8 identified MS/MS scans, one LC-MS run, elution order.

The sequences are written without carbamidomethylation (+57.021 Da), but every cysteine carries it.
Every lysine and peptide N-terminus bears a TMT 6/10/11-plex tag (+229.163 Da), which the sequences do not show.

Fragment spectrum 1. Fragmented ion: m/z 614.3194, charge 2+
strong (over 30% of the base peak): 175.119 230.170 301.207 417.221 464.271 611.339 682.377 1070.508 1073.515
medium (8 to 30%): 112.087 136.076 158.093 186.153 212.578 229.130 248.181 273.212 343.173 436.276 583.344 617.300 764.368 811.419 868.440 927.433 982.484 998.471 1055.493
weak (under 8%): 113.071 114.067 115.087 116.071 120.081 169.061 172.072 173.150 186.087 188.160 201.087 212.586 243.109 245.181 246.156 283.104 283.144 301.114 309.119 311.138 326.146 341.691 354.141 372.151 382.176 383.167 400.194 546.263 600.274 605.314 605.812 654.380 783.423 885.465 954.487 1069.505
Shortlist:
1. AYFAEGNAR, 99%
PTMs: only the fixed ones | Elemental formula: C52[13C]4H83N14[15N]O16 | Precursor mass error: -0.3 ppm | Explained intensity: 70% | Protein's organism: Synechococcus elongatus
Matched peaks:
m/z 112.087: imm R-NH3
m/z 120.081: imm F
m/z 136.076: imm Y
m/z 158.093: y(1)-NH3
m/z 172.072: internal GN
m/z 175.119: y(1)
m/z 186.087: internal NA
m/z 201.087: internal AE
m/z 229.130: y(2)-NH3
m/z 230.170: whole tag
m/z 243.109: internal GNA
m/z 246.156: y(2)
m/z 273.212: a(1)
m/z 283.104: internal EGN-H2O
m/z 283.144: internal YF-CO
m/z 301.114: internal EGN
m/z 301.207: b(1)
m/z 311.138: internal YF
m/z 343.173: y(3)-NH3
m/z 372.151: internal AEGN
m/z 382.176: internal YFA
m/z 400.194: y(4)-NH3
m/z 417.221: y(4)
m/z 436.276: a(2)
m/z 464.271: b(2)
m/z 546.263: y(5)
m/z 583.344: a(3)
m/z 600.274: y(6)-NH3
m/z 605.314: precursor-H2O(2+)
m/z 605.812: precursor-NH3(2+)
m/z 611.339: b(3)
m/z 617.300: y(6)
m/z 654.380: a(4)
m/z 682.377: b(4)
m/z 764.368: y(7)
m/z 783.423: a(5)
m/z 811.419: b(5)
m/z 868.440: b(6)
m/z 927.433: y(8)
m/z 954.487: a(7)
m/z 982.484: b(7)

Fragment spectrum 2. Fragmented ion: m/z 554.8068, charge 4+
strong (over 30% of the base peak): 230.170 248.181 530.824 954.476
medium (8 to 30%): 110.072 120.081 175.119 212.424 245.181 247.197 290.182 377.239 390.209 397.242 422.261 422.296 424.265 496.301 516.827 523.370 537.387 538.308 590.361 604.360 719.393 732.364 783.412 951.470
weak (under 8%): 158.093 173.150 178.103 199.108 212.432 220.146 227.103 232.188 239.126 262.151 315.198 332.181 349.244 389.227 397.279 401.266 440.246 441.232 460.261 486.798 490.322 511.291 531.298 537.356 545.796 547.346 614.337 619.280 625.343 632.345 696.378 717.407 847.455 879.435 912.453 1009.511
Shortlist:
1. ETATAKFPESAEAHIR, 99%
PTMs: only the fixed ones | Elemental formula: C92[13C]8H160N24[15N]2O30 | Precursor mass error: -1.0 ppm | Explained intensity: 34%
Matched peaks:
m/z 110.072: imm H
m/z 120.081: imm F
m/z 158.093: y(1)-NH3
m/z 175.119: y(1)
m/z 230.170: whole tag
m/z 460.261: b(2)
m/z 496.301: y(4)
m/z 530.824: b(6)(2+)
m/z 531.298: b(3)
m/z 604.360: b(7)(2+)
m/z 614.337: b(4)-H2O
m/z 625.343: y(5)
m/z 632.345: b(4)
m/z 696.378: y(6)
m/z 717.407: b(9)(2+)
m/z 783.412: y(7)
m/z 912.453: y(8)
m/z 1009.511: y(9)

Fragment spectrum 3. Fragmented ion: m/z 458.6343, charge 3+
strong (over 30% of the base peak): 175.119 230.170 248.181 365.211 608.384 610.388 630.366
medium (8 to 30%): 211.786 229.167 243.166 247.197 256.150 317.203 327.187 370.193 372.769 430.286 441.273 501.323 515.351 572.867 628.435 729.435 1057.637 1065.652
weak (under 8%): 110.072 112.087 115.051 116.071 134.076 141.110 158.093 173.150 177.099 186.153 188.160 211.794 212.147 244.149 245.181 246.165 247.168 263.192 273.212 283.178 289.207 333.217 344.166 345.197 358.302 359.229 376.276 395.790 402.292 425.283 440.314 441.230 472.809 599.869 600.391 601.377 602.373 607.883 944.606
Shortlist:
1. SIAEVLKR, 99%
PTMs: only the fixed ones | Elemental formula: C56[13C]8H114N14[15N]2O16 | Precursor mass error: +0.2 ppm | Explained intensity: 38% | Protein's organism: Synechococcus elongatus
Matched peaks:
m/z 112.087: imm R-NH3
m/z 158.093: y(1)-NH3
m/z 175.119: y(1)
m/z 230.170: whole tag
m/z 289.207: a(1)
m/z 317.203: b(1)
m/z 372.769: y(4)(2+)
m/z 402.292: a(2)
m/z 430.286: b(2)
m/z 472.809: y(6)(2+)
m/z 501.323: b(3)
m/z 515.351: y(2)-NH3
m/z 600.391: b(7)(2+)
m/z 602.373: a(4)
m/z 628.435: y(3)-NH3
m/z 630.366: b(4)
m/z 729.435: b(5)
m/z 944.606: y(6)

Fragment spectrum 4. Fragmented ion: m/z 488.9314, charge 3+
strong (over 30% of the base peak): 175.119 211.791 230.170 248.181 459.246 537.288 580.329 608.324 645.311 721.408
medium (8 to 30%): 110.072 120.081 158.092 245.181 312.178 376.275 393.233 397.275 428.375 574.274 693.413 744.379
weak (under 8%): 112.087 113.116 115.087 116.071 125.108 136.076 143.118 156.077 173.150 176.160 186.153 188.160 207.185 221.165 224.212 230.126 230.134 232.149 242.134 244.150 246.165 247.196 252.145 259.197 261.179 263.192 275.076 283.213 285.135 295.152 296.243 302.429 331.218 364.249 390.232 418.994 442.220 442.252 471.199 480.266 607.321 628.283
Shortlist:
1. YSGALVADFHR, 99%
PTMs: only the fixed ones | Elemental formula: C64[13C]4H102N17[15N]O18 | Precursor mass error: -0.0 ppm | Explained intensity: 63% | Protein's organism: Synechococcus elongatus
Matched peaks:
m/z 110.072: imm H
m/z 112.087: imm R-NH3
m/z 120.081: imm F
m/z 136.076: imm Y
m/z 158.092: y(1)-NH3
m/z 175.119: y(1)
m/z 230.126: y(3)(2+)
m/z 230.170: whole tag
m/z 285.135: internal FH
m/z 295.152: y(2)-NH3
m/z 312.178: y(2)
m/z 393.233: b(1)
m/z 442.220: y(3)-NH3
m/z 459.246: y(3)
m/z 471.199: internal ADFH
m/z 480.266: b(2)
m/z 537.288: b(3)
m/z 574.274: y(4)
m/z 580.329: a(4)
m/z 608.324: b(4)
m/z 628.283: y(5)-NH3
m/z 645.311: y(5)
m/z 693.413: a(5)
m/z 721.408: b(5)
m/z 744.379: y(6)

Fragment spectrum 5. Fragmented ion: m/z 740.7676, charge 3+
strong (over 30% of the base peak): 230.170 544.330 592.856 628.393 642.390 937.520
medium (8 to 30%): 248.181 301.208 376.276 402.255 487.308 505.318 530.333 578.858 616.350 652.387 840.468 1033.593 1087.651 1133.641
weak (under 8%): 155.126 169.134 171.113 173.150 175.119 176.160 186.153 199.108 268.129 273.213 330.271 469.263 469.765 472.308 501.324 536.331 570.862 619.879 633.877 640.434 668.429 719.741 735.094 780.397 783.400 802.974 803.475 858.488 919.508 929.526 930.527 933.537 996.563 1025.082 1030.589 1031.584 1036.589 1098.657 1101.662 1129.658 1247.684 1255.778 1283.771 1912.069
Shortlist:
1. ATVDKNPVPTSFEK, 99%
PTMs: only the fixed ones | Elemental formula: C92[13C]12H169N20[15N]3O29 | Precursor mass error: +1.8 ppm | Explained intensity: 72% | Protein's organism: Synechococcus elongatus
Matched peaks:
m/z 171.113: internal PT-CO
m/z 199.108: internal PT
m/z 230.170: whole tag
m/z 273.213: a(1)
m/z 301.208: b(1)
m/z 376.276: y(1)
m/z 402.255: b(2)
m/z 469.263: y(6)(2+)
m/z 469.765: y(6)(2+)+i
m/z 472.308: internal KN
m/z 487.308: b(5)(2+)
m/z 501.324: b(3)
m/z 505.318: y(2)
m/z 544.330: b(6)(2+)
m/z 592.856: b(7)(2+)
m/z 616.350: b(4)
m/z 633.877: b(8)-NH3(2+)
m/z 642.390: b(8)(2+)
m/z 652.387: y(3)
m/z 668.429: internal KNPV
m/z 735.094: precursor-NH3(3+)
m/z 802.974: y(10)(2+)
m/z 803.475: y(10)(2+)+i
m/z 840.468: y(5)
m/z 858.488: b(12)(2+)
m/z 919.508: y(6)-H2O
m/z 937.520: y(6)
m/z 1036.589: y(7)
m/z 1087.651: b(6)
m/z 1133.641: y(8)
m/z 1247.684: y(9)
m/z 1255.778: a(8)
m/z 1283.771: b(8)

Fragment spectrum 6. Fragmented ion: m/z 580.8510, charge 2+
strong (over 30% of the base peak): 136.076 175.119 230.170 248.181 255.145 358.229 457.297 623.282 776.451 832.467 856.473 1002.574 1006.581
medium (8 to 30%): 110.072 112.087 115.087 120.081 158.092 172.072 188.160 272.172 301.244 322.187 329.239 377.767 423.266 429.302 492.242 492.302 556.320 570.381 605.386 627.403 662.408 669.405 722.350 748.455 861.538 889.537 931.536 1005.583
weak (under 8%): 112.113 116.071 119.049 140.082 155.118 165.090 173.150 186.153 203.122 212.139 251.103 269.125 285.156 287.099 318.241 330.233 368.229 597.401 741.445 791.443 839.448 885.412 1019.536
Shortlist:
1. VYIGNLPR, 99%
PTMs: only the fixed ones | Elemental formula: C51[13C]4H90N13[15N]O13 | Precursor mass error: -3.6 ppm | Explained intensity: 47%
Matched peaks:
m/z 112.087: imm R-NH3
m/z 136.076: imm Y
m/z 158.092: y(1)-NH3
m/z 175.119: y(1)
m/z 230.170: whole tag
m/z 255.145: y(2)-NH3
m/z 272.172: y(2)
m/z 285.156: internal IGN
m/z 301.244: a(1)
m/z 329.239: b(1)
m/z 368.229: y(3)-NH3
m/z 492.302: b(2)
m/z 556.320: y(5)
m/z 605.386: b(3)
m/z 662.408: b(4)
m/z 669.405: y(6)
m/z 748.455: a(5)
m/z 776.451: b(5)
m/z 832.467: y(7)
m/z 861.538: a(6)
m/z 889.537: b(6)
Probably co-isolated: QVLGNDYVMSTER (3+), giving b(2) 457.297, y(4) 492.242, b(3) 570.381, y(5) 623.282, b(4) 627.403, y(6) 722.350, b(5) 741.445, b(6) 856.473, y(7) 885.412, b(7) 1019.536

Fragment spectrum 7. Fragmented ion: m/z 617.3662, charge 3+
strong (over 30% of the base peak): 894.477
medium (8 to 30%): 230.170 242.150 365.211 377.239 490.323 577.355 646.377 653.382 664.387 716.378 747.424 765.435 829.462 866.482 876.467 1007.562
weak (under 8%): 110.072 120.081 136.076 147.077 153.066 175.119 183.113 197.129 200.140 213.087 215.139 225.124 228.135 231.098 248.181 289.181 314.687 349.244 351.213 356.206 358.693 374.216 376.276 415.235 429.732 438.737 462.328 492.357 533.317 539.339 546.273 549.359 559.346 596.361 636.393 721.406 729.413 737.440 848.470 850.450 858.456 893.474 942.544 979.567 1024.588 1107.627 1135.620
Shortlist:
1. NSDAVLLAAIGGYK, 90%
PTMs: only the fixed ones | Elemental formula: C78[13C]8H142N18[15N]2O24 | Precursor mass error: +2.8 ppm | Explained intensity: 15% | Protein's organism: Synechococcus elongatus
Matched peaks:
m/z 136.076: imm Y
m/z 230.170: whole tag
m/z 376.276: y(1)
m/z 539.339: y(2)
m/z 546.273: b(3)
m/z 559.346: y(9)-NH3(2+)
m/z 596.361: y(3)
m/z 653.382: y(4)
m/z 716.378: b(5)
m/z 829.462: b(6)
m/z 942.544: b(7)

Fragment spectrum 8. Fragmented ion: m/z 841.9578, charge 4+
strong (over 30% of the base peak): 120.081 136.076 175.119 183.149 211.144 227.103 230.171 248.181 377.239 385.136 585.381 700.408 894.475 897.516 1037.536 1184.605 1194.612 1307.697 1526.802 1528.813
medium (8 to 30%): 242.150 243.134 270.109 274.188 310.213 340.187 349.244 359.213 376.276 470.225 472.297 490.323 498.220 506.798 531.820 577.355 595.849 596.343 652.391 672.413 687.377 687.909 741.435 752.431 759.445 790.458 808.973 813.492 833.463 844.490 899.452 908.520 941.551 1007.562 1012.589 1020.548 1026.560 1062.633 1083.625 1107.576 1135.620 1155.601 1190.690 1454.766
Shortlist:
1. LLEDIQAAM(ox)EGLLEPELVEEPLGQVEVR, 90%
PTMs: oxidation on M9 | Elemental formula: C145[13C]4H247N34[15N]O50S | Precursor mass error: +9.9 ppm | Explained intensity: 23%
Matched peaks:
m/z 175.119: y(1)
m/z 230.171: whole tag
m/z 274.188: y(2)
m/z 585.381: b(3)
m/z 672.413: a(4)
m/z 687.377: y(6)
m/z 700.408: b(4)
m/z 813.492: b(5)
m/z 897.516: y(8)
m/z 941.551: b(6)
m/z 1012.589: b(7)
m/z 1026.560: y(9)
m/z 1083.625: b(8)
m/z 1155.601: y(10)

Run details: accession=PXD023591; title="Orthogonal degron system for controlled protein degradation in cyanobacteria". Sample origin: Synechococcus elongatus PCC 7942 = FACHB-805. The sample: strain: PCC 7942; method: TMT labelling, nanoLC-MS/MS Q Exactive HF-X, HCD DDA; mixed conditions: uninduced, 2 h induced, 4 h induced degron system (3 replicates each). Proteins were subjected to digestion with trypsin.